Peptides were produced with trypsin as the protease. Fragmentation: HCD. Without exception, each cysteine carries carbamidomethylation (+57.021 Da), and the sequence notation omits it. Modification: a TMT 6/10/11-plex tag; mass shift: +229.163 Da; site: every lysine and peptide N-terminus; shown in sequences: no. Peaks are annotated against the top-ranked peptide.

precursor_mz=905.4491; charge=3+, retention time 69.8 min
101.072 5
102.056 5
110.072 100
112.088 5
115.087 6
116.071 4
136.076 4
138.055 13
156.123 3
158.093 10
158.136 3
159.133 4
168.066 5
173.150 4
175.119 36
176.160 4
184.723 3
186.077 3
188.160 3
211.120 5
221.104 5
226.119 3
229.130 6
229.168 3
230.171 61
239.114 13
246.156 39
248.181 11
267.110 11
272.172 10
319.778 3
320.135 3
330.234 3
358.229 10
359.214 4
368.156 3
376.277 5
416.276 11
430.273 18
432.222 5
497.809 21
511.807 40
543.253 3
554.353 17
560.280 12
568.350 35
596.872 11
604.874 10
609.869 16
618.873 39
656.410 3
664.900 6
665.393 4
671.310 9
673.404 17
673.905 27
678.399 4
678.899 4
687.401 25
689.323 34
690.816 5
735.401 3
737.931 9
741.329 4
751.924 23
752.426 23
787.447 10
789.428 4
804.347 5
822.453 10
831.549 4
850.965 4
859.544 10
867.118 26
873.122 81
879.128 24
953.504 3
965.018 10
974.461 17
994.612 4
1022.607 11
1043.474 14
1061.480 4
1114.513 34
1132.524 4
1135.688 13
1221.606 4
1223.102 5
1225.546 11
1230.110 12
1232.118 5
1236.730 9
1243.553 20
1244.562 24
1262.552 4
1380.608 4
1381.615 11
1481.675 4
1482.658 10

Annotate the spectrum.
- 175.119: y1 +R
- 246.156: y2 +A
- 432.222: y4 +GE
- 560.280: y5 +Q
- 689.323: y6 +E
- 804.347: y7 +D
- 974.461: y9 +GL
- 358.229: b1 +Q
- 859.544: b4 +KGS
- 430.273: b4++
- 1022.607: b5 +Y
- 511.807: b5++
- 1135.688: b6 +L
- 568.350: b6++
- 1236.730: b7 +T
- 618.873: b7++
- 687.401: b8++ +H
- 751.924: b9++ +E
- 787.447: b10++ +A
- 158.093: y1-NH3
- 229.130: y2-NH3
- 543.253: y5-NH3
- 671.310: y6-H2O
- 1043.474: y10-H3PO4
- 1114.513: y11-H3PO4
- 1243.553: y12-H3PO4
- 1380.608: y13-H3PO4
- 690.816: y13-H3PO4++
- 1481.675: y14-H3PO4
- 741.329: y14-H3PO4++
- 609.869: b7-H2O++
- 678.399: b8-H2O++
- 330.234: a1
- 831.549: a4
- 994.612: a5
- 211.120: internal TH-CO
- 221.104: internal TH-H2O
- 239.114: internal TH
- 267.110: internal HE
- 368.156: internal THE
- 101.072: Imm-Q
- 102.056: Imm-E
- 110.072: Imm-H
- 112.088: Imm-R-NH3
- 136.076: Imm-Y
- 230.171: tag ion
- 678.899: b8-H2O++ isotope
- 752.426: b9++ isotope
- 1244.562: y12-H3PO4 isotope

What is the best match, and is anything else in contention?
QKGSYLTHEAS(ph)GLDEQGEAR
Estimated confidence: very strong
Other candidates: none in contention

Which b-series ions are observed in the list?
b1, b4, b5, b6, b7, b8, b9 and b10.

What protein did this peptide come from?
Cell adhesion molecule 4 (Cadm4, Q8R464), residues 351 to 370.